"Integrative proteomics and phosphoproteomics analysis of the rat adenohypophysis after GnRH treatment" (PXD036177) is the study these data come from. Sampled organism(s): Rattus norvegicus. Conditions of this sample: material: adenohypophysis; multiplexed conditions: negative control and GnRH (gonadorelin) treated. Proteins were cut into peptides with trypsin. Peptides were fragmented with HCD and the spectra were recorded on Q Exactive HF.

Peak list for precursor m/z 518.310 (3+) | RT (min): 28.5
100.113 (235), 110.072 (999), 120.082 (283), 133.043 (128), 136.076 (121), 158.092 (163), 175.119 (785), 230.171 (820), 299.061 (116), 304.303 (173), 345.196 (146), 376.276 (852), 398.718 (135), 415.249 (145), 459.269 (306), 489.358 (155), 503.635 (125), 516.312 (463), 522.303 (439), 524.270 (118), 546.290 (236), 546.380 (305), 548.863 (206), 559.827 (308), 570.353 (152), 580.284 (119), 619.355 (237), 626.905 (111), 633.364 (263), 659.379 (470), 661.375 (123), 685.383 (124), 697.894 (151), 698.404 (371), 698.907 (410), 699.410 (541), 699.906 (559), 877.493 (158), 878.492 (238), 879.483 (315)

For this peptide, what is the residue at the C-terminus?
Residue: arginine (R).

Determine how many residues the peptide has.
Residue count: 9.

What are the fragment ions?
230.171 = tag ion; 175.119 = y(1)+; 516.312 = b(5)++; 522.303 = y(4)+; 559.827 = b(6)++; 120.082 = imm F; 633.364 = b(7)++; 158.092 = y(1)-NH3+

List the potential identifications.
[+229.1629]-K[+229.1629]VTEDSFIR
Posterior probability: 98%